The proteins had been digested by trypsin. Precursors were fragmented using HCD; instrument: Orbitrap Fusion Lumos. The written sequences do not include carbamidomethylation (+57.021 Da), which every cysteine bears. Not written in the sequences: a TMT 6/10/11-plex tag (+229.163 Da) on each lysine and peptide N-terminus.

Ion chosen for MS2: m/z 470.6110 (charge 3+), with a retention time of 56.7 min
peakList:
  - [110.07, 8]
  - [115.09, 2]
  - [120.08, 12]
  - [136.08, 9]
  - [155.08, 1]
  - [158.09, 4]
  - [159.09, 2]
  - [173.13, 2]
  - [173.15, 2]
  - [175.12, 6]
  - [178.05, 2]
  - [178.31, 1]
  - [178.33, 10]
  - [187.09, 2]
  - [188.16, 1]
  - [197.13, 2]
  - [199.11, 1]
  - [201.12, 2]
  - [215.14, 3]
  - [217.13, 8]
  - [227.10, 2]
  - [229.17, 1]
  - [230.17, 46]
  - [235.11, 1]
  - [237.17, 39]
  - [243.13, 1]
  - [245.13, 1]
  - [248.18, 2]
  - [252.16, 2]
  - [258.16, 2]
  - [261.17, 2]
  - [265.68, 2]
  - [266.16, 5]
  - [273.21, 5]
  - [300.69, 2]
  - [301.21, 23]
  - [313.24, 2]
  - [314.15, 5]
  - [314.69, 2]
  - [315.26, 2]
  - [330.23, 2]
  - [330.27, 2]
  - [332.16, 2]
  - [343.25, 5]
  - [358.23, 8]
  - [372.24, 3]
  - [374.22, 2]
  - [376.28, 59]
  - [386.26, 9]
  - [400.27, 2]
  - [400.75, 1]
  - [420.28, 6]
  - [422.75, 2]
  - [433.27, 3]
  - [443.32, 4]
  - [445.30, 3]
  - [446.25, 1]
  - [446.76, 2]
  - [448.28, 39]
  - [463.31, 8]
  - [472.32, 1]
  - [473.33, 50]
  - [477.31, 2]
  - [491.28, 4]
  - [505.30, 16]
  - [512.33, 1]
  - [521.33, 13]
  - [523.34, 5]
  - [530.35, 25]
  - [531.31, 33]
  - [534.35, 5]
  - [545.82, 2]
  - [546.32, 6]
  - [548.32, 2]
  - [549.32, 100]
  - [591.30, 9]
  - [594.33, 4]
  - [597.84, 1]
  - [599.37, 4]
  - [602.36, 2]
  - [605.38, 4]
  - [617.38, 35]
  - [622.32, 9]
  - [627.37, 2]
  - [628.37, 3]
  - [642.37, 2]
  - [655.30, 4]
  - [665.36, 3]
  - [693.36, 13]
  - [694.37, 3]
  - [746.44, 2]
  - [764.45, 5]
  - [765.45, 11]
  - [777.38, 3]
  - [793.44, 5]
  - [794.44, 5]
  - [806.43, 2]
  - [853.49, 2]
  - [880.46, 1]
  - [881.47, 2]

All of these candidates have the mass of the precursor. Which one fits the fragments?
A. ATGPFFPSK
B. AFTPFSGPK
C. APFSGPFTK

Option B. b and y ion matches: 3 for A, 11 for B and 2 for C.

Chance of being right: 99%
Marked peaks: 549.32 [b3]; 376.28 [y1]; 473.33 [y2]; 230.17 [cleaved tag]; 237.17 [y2 2+]; 448.28 [b2]; 617.38 [y4]; 531.31 [b3-H2O]; 530.35 [y3]; 301.21 [b1]; 521.33 [a3]; 120.08 [imm. F]; 765.45 [a5]; 217.13 [internal PF-CO]; 420.28 [a2]; 314.15 [internal PFS-H2O]; 793.44 [b5]; 273.21 [a1]; 764.45 [y5]; 599.37 [y4-H2O]; 628.37 [b4-H2O]; 265.68 [y3 2+]; 746.44 [y5-H2O]; 332.16 [internal PFS]; 155.08 [internal GP]; 245.13 [internal PF]; 235.11 [internal FS]; 199.11 [internal TP]